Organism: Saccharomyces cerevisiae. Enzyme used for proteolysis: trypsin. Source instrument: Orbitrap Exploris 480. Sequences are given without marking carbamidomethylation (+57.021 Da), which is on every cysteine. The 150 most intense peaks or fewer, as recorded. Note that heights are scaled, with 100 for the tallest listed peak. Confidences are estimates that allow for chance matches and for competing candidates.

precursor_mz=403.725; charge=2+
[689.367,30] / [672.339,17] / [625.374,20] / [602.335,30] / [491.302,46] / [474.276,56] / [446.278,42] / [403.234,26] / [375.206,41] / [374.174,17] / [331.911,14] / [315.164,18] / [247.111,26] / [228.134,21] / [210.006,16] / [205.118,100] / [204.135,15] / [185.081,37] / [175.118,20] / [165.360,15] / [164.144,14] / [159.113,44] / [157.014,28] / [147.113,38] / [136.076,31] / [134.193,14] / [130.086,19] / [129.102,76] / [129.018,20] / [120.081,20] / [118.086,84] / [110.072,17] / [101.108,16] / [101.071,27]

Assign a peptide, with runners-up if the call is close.
KVM[+15.9949]VQSV [confident, 98%]

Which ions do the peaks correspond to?
ion	m/z
y2	205.12
y1	118.09
b4	474.28
a4	446.28
b3	375.21
b6	689.37
b5	602.34
imm Q	101.07
y3-H2O	315.16
b6-NH3	672.34
a1	101.11

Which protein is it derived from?
External NADH-ubiquinone oxidoreductase 2, mitochondrial (NDE2, Q07500), residues 182 to 188.